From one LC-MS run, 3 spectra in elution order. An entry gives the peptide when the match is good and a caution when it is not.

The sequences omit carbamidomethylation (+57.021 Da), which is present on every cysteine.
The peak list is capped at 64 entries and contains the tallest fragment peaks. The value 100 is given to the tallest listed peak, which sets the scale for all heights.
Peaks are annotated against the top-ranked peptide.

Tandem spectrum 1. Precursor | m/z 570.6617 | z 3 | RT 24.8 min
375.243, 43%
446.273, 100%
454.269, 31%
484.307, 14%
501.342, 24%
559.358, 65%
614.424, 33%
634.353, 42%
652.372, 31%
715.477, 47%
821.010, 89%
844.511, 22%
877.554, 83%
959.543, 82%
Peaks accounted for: y4 = 501.342, y5 = 614.424, y6 = 715.477, y7 = 844.511, y8 = 959.543, b4 = 454.269, b6 = 652.372, y4-NH3 = 484.307, b6-H2O = 634.353
Candidate: KVPEPTVDETIQILK
Match probability: 99%
Share of listed intensity explained: 46%
Protein match: Chaperone protein ClpC1, chloroplastic (CLPC1, Q9FI56)
Precursor neutral mass: 1708.963 Da

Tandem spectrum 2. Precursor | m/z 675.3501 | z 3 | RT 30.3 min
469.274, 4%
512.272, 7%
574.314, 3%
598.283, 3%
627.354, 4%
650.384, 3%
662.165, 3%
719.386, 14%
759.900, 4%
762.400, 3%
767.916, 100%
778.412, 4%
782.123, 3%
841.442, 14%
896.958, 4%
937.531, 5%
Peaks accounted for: y8 = 937.531, y8²⁺ = 469.274, y13²⁺ = 719.386, y14²⁺ = 767.916, y15²⁺ = 841.442, y10-H2O²⁺ = 574.314, y16-NH3²⁺ = 896.958, int PGQSID = 598.283
Candidate: VDQFPGQSIDFFGALRAR
Match probability: 60%
Precursor neutral mass: 2023.028 Da

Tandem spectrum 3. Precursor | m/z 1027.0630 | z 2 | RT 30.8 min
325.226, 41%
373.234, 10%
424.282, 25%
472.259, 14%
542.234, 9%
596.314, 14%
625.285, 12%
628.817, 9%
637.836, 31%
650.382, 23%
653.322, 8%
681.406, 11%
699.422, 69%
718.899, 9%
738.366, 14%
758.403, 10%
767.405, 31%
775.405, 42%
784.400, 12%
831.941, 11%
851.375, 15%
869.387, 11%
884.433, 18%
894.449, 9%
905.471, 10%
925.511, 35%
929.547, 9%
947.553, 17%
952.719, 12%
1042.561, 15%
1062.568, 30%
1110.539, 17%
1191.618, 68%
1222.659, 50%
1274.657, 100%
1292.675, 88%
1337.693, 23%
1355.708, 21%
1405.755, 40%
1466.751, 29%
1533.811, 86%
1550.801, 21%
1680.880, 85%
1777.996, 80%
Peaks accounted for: y16 = 1777.996, b4 = 472.259, b6 = 699.422, b8 = 925.511, b11 = 1222.659, b12 = 1337.693, b13 = 1466.751, b14²⁺ = 784.400, b15 = 1680.880, b6-H2O = 681.406, b14-H2O²⁺ = 775.405, b15-H2O²⁺ = 831.941, int PVK = 325.226, int PVKVPE = 650.382
Candidate: FQPVKVPEPTVDETIQIL
Match probability: 99%
Share of listed intensity explained: 40%
Protein match: Chaperone protein ClpC1, chloroplastic (CLPC1, Q9FI56)
Precursor neutral mass: 2052.111 Da

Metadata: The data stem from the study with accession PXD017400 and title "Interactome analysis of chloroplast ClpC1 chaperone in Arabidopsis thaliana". Taxonomy: Arabidopsis thaliana. Recorded for this sample: material: rosette leaf, StrepTactin affinity eluate. Cleaved with trypsin. Which instrument? Q Exactive.